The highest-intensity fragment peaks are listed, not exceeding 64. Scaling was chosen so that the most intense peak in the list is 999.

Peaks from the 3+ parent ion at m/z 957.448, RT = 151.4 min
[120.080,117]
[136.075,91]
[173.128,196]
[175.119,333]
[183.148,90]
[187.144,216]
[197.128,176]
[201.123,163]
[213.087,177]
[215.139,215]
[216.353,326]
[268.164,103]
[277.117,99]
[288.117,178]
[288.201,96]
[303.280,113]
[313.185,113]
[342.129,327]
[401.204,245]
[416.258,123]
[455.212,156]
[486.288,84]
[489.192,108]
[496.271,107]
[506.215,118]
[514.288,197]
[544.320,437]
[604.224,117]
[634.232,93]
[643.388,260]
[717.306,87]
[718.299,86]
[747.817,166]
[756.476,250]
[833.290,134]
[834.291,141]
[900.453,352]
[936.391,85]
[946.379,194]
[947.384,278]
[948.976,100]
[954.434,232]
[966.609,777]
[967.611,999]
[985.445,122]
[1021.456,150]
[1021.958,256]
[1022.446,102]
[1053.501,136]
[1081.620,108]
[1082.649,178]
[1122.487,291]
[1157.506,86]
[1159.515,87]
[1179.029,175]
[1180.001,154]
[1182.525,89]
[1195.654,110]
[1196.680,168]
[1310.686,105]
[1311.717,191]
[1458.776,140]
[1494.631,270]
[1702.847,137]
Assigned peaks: 175.12 y1, 1122.49 y19++, 1494.63 y12, 1021.96 y17++ 13C, 401.20 b4, 187.14 a2, 215.14 b2, 514.29 b5, 288.12 internal TAD, 197.13 b2-H2O, 1179.03 y20++, 747.82 y12++, 1021.46 y17++, 506.22 y4, 604.22 y5-NH3, 120.08 F immonium, 489.19 y4-NH3, 496.27 b5-H2O, 268.16 b3-H2O, 136.08 Y immonium, 936.39 y15++
Leading candidate: ITADLLSN(deam)GIDVYPQKEFDEDSEDR 85%
Modifications: deamidation on N8
Formula: C123H188N30O49
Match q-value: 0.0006
Protein's organism: Homo sapiens
Observed mass: 2869.322 Da
Residues the ladder does not order: I1-T2, A3-D4, S7-N8, G9-I10, D11-Y13, P14-D21, S22-D24

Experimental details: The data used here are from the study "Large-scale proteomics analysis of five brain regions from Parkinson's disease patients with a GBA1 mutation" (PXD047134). The material is from Homo sapiens. Experimental condition: material: brain tissue; clinical group: control. The protease used was trypsin. Acquisition: HCD on Q Exactive HF.